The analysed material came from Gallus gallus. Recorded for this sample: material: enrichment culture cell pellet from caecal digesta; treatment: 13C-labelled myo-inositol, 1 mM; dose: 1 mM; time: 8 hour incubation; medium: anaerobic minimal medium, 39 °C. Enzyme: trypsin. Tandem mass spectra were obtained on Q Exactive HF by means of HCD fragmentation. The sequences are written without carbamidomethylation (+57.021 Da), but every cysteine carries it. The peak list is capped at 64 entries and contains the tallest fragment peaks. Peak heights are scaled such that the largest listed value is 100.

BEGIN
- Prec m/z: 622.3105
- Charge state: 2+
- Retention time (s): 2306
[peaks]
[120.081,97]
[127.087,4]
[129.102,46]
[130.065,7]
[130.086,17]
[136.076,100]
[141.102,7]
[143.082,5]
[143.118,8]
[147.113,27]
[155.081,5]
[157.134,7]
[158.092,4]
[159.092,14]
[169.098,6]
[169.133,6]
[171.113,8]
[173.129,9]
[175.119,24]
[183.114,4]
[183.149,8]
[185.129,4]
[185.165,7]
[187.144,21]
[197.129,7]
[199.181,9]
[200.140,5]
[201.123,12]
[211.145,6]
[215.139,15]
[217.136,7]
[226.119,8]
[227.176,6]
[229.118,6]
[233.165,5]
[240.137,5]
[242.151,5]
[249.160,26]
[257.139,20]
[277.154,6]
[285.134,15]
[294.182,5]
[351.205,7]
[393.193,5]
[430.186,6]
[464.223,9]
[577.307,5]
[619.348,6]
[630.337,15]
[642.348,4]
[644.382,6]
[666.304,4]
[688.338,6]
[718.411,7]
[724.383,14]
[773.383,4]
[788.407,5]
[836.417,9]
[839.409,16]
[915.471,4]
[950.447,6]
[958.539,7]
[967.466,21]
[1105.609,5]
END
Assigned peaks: immonium F 120.081, immonium Y 136.076, internal-LA-CO 157.134, y1-NH3+ 158.092, y1+ 175.119, internal-LA 185.129, internal-LQ 242.151, a2+ 249.160, b2+ 277.154, y3+ 393.193, y4+ 464.223, y5+ 577.307, y6+ 724.383, y7+ 839.409, y8-NH3+ 950.447, y8+ 967.466
Potential peptides:
1. YLQDFLASMR (prob. 0.99)
Modified residues: none; Molecular formula: C56H86N14O16S; Monoisotopic mass: 1242.6067 Da; Backbone bonds with an ion: 7 of 9; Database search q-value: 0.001; Stretches of unproven order: Y1-L2, S8-M9